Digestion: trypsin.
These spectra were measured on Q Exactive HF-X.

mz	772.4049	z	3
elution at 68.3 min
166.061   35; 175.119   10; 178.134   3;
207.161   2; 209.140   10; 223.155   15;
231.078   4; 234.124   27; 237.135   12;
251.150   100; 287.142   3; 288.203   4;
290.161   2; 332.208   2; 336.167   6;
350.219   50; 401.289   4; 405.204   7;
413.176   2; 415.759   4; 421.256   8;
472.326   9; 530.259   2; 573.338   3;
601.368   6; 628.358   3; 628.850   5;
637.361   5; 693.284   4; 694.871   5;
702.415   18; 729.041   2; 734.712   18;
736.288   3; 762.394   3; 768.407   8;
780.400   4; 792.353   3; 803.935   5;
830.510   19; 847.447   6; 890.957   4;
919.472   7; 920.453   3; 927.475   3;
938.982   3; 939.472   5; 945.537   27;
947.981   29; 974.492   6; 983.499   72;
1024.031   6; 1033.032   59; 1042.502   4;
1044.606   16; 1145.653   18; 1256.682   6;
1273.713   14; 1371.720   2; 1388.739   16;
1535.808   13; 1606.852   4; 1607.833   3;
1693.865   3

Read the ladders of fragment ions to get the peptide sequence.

Charge 3+ and m/z 772.4049 put the neutral mass of the precursor at 2314.193 Da.

y ladder as read from the C-terminus, with water plus a proton (19.018) as the base:
y1 175.119: +156.101 = R
y2 288.203: +113.084 = L/I
y3 401.289: +113.086 = L/I
y4 472.326: +71.037 = A
y5 601.368: +129.042 = E
y6 702.415: +101.047 = T
y7 830.510: +128.095 = K
y8 945.537: +115.027 = a gap consistent with D
y9 1044.606: +99.069 = V
y10 1145.653: +101.047 = T
y11 1273.713: +128.060 = Q
y12 1388.739: +115.026 = a gap consistent with D
y13 1535.808: +147.069 = F
y14 1606.852: +71.044 = A
y15 1693.865: +87.013 = S
Whole peptide (MH+) minus the last y ion: 621.34 = a gap, not read here

In the b series, reading runs from the N-terminus and begins at a proton (1.007):
b2 251.150: +250.143 = maybe H + L/I; order not shown
b3 350.219: +99.069 = V
b4 421.256: +71.037 = A
b? 780.400: +359.144 = a gap, not read here
b? 927.475: +147.075 = F
b? 1042.502: +115.027 = a gap consistent with D

Given the precursor mass, the b ion at 421.256 and the y ion at 1693.865 break bonds that are 201.09 apart: maybe N + S; order not shown

These singly charged ions give only part of the sequence: <250.143>VA<201.09>SAF<115.027>QTV<115.027>KTEALLR. L stands for leucine or isoleucine, which have the same mass.

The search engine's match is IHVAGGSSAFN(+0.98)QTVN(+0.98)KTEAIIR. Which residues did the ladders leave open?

- IH: calculated 250.143, observed 250.143
- GGS: calculated 201.075, observed 201.09
- N(+0.98): calculated 115.027, observed 115.027
- N(+0.98): calculated 115.027, observed 115.027
The peptide's calculated mass is 2314.192 Da.

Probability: 99%
Fragment ions:
ion	m/z
y(1)	175.119
HV-CO internal	209.140
a(2)	223.155
HV internal	237.135
b(2)	251.150
y(2)	288.203
b(3)-H2O	332.208
b(3)	350.219
y(3)	401.289
y(7)++	415.759
b(4)	421.256
y(4)	472.326
y(5)	601.368
y(11)-H2O++	628.358
y(11)-NH3++	628.850
y(11)++	637.361
y(12)++	694.871
y(6)	702.415
y(21)+++	734.712
b(9)-H2O	762.394
y(13)++	768.407
b(9)	780.400
y(7)	830.510
y(15)++	847.447
y(16)++	890.957
y(17)++	919.472
b(10)	927.475
y(18)-H2O++	938.982
y(18)-NH3++	939.472
y(8)	945.537
y(18)++	947.981
y(19)-H2O++	974.492
y(19)++	983.499
y(20)-H2O++	1024.031
y(20)++	1033.032
b(11)	1042.502
y(9)	1044.606
y(10)	1145.653
y(11)-NH3	1256.682
y(11)	1273.713
y(12)-NH3	1371.720
y(12)	1388.739
y(13)	1535.808
y(14)	1606.852
y(15)	1693.865